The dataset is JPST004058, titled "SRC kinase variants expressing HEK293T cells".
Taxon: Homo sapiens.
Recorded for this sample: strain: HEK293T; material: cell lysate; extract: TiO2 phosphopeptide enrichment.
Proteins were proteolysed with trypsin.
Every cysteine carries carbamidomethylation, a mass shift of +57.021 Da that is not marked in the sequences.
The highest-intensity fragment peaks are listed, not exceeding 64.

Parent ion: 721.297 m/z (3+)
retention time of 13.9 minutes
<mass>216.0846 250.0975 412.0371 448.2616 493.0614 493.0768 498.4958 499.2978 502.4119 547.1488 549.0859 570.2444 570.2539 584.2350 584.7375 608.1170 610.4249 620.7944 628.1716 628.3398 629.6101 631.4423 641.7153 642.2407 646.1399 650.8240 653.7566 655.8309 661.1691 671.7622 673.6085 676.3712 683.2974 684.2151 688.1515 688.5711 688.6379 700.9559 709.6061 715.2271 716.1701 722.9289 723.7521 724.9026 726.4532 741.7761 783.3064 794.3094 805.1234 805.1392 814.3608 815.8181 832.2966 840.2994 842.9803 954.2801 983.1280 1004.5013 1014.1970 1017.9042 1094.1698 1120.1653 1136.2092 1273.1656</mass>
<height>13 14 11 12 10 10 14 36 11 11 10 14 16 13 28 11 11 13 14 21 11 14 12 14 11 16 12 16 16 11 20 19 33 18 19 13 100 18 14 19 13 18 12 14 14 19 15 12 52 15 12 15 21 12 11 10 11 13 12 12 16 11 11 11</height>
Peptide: KQAREES(+79.97)EES(+79.97)EAEPVQR (0.60) / none of these (0.40)
Observed mass: 2160.869 Da
Fragment assignments:
m/z 499.2978: y4
m/z 584.2350: b9^2+
m/z 628.3398: y5
m/z 688.6379: p-H3PO4^3+
m/z 723.7521: b11-NH3^2+
m/z 783.3064: b13-H3PO4^2+
m/z 832.2966: b13^2+